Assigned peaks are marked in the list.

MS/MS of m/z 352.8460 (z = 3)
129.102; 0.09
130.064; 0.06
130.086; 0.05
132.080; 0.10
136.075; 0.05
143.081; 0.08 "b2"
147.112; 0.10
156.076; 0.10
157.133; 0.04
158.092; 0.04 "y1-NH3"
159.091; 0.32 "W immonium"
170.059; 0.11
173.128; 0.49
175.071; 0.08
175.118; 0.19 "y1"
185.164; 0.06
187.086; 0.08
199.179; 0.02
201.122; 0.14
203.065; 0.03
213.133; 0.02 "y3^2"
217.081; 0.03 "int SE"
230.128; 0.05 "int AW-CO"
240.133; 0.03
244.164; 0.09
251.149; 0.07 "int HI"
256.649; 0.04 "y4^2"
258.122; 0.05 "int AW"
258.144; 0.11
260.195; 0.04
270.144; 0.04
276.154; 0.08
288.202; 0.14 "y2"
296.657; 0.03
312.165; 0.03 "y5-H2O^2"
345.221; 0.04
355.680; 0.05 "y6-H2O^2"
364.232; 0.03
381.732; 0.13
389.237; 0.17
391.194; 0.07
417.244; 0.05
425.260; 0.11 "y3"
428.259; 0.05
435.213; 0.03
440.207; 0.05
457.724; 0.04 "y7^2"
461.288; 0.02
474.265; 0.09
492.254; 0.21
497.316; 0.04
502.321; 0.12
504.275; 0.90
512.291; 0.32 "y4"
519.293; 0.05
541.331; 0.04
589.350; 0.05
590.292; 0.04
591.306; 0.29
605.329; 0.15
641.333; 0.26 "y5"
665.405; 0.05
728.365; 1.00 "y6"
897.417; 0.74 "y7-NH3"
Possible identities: {"AAWSESHIR": "99%"}
PTMs: none | Molecular formula: C46H69N15O14 | Precursor neutral mass: 1055.516 Da | Residues the ladder does not order: none

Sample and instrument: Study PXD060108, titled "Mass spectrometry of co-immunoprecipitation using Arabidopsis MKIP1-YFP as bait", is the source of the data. Source organism: Arabidopsis thaliana. The sample: strain: Col-0; extract: anti-YFP co-immunoprecipitate. Enzyme: trypsin. The mass spectrometer was Q Exactive. Peaks come from MaxQuant's processed lists, in which most multiply charged fragments are given as 1+.